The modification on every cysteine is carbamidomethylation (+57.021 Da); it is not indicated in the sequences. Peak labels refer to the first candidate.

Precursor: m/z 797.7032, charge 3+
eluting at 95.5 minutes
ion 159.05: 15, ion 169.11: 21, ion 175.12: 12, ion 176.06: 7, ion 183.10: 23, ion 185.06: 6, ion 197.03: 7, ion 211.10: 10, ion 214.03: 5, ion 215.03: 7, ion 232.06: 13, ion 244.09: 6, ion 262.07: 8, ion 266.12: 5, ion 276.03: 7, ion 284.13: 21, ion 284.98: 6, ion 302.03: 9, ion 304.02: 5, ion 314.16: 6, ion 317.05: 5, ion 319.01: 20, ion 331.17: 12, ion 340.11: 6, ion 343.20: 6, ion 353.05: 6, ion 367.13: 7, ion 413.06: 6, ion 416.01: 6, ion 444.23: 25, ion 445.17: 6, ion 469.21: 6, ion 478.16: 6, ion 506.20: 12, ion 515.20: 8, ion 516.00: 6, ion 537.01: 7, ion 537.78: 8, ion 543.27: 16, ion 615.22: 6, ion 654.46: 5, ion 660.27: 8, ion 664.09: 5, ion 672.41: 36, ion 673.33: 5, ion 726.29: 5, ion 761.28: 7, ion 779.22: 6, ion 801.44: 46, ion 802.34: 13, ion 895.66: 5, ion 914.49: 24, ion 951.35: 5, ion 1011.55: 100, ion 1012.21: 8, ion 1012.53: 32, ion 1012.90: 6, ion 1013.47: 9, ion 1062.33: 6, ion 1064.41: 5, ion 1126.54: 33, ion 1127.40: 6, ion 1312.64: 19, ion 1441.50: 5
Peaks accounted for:
y1 175.12
y2 232.06
y3 331.17
y4 444.23
y5 543.27
y6 672.41
y7 801.44
y8 914.49
y9 1011.55
y9++ 506.20
y10 1126.54
y11 1312.64
y15++ 895.66
b2 319.01
b3 416.01
b4 515.20
y2-NH3 215.03
y3-NH3 314.16
b9-NH3 1062.33
b2-NH3 or b5++ 302.03
y4 M+1 445.17
y6 M+1 673.33
y7 M+1 802.34
y10 M+1 1127.40
What it could be: {"(+43.01)-DCPVSSFNEWDPLEEVIVGR": "85%", "none of these": "15%"}
Mods: carbamylation on the N-terminus
Monoisotopic mass: 2390.0849 Da
Error: +1.2 ppm
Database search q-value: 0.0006
Measured neutral mass: 2390.088 Da
Order taken from the database: D1-C2, S6-E9

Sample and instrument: Protein digestion was performed with trypsin. Fragmented by HCD. Expect fragment mass errors of up to 0.5 m/z.